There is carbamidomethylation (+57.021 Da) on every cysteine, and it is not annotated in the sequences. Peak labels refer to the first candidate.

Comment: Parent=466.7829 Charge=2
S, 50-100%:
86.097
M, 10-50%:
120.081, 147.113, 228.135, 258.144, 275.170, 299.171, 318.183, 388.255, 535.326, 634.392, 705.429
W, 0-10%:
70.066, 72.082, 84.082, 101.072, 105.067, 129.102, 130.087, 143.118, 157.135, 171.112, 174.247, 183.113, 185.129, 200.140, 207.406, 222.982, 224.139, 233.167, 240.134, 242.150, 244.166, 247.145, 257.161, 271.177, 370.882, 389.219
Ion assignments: {"86.097": "imm(L/I)", "228.135": "b3", "705.429": "y6", "634.392": "y5", "535.326": "y4", "388.255": "y3", "299.171": "b4", "318.183": "int AVF", "147.113": "y1", "275.170": "y2", "120.081": "imm(F)", "258.144": "y2-17", "257.161": "y2-18", "72.082": "imm(V)", "129.102": "y1-18", "84.082": "imm(K-17)", "143.118": "int GL-28", "130.087": "y1-17", "242.150": "int LQ", "271.177": "a4", "185.129": "int LA", "171.112": "int GL", "157.135": "int LA-28", "247.145": "int VF", "200.140": "a3", "389.219": "int FLQ", "101.072": "imm(Q)"}
Likeliest peptide: GGLAVFLQK
Assignment confidence: 99%
Modified residues: none | Monoisotopic mass: 931.5491 Da | Error: +2.3 ppm | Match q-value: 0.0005 | Stretches of unproven order: G1-L3

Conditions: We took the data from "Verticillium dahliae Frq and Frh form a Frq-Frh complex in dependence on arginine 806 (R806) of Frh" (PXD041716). Species of origin: Verticillium dahliae JR2. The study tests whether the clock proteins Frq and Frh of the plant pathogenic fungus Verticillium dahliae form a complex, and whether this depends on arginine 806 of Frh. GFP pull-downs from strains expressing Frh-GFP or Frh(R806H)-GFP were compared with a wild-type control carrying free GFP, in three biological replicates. The sample: strain: JR2; material: mycelium; medium: simulated xylem medium; time: 2 days; extract: GFP pull-down eluate. Digestion protease: trypsin. Instrument of acquisition: Q Exactive HF. Where isotope peaks gave a fragment's charge, it was converted to its singly charged m/z.